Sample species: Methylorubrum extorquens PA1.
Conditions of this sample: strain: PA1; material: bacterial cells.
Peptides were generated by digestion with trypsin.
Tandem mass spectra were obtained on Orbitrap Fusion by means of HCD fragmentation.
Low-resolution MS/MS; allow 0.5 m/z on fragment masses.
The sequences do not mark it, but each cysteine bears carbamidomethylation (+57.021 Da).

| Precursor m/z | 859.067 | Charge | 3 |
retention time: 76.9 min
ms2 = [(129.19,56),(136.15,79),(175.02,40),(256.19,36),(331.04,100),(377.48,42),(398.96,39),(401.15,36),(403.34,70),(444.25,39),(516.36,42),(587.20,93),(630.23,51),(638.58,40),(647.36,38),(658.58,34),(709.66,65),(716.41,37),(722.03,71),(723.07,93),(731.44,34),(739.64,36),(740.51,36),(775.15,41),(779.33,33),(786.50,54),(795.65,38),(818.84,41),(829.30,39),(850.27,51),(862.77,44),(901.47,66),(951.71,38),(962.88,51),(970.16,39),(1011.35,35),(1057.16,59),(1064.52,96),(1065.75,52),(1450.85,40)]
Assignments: 175.02 = y1+ +R, 403.34 = y3+ +VE, 516.36 = y4+ +I, 587.20 = y5+ +A, 786.50 = y7+ +AQ, 901.47 = y8+ +D, 1064.52 = y9+ +Y, 1450.85 = y13+, 331.04 = b3+ +CAV, 444.25 = b4+ +I, 136.15 = immonium Y
Putative IDs:
#1 CAVIEQCTYDGTIYDAQAIVER | 0.99
Molecular formula: C109H171N29O39S2
Calculated monoisotopic mass: 2574.1730 Da
Share of listed intensity explained: 36%
Neutral mass: 2574.179 Da
Stretches of unproven order: C1-V3, E5-Y9, D10-I13, A16-Q17, V20-E21